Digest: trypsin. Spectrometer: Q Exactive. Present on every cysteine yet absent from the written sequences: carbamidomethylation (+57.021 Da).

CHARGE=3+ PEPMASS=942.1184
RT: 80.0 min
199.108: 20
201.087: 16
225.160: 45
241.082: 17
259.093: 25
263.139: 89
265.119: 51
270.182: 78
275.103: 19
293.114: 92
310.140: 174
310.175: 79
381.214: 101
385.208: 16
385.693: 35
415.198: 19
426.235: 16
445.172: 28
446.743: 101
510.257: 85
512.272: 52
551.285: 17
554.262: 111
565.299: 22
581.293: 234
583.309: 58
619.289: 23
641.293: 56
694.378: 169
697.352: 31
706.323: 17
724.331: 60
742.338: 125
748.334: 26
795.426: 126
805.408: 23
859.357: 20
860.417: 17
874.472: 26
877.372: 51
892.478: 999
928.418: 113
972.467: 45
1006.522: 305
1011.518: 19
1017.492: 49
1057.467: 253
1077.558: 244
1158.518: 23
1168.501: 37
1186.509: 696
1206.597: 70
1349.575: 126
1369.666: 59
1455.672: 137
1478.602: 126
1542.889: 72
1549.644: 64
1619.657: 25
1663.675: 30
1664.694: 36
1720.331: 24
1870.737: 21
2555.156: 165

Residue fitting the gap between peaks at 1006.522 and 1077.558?
The distance between the peaks is 71.036, which fits the residue mass of alanine (A), 71.037.

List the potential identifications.
1. GLVPPDPFSTWEEYEANPTLAEAYK - 99%

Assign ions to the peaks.
int(PT) (199.108); int(EA) (201.087); int(EE-H2O) (241.082); int(EE) (259.093); int(EY-CO) (265.119); b3 (270.182); int(EY-H2O) (275.103); int(EY) (293.114); int(PPD) (310.140); y2 (310.175); y3 (381.214); int(LAEA) (385.208); int(NPTL) (426.235); int(WEE) (445.172); y8++ (446.743); y4 (510.257); int(PTLAE) (512.272); int(PPDPF) (554.262); y5 (581.293); int(PTLAEA) (583.309); int(PFSTW) (619.289); int(PPDPFS) (641.293); y6 (694.378); int(PFSTWE) (748.334); y7 (795.426); y8-H2O (874.472); y8 (892.478); y9 (1006.522); b10 (1011.518); y10 (1077.558); y11 (1206.597); y12 (1369.666); b13 (1455.672); y22 (2555.156)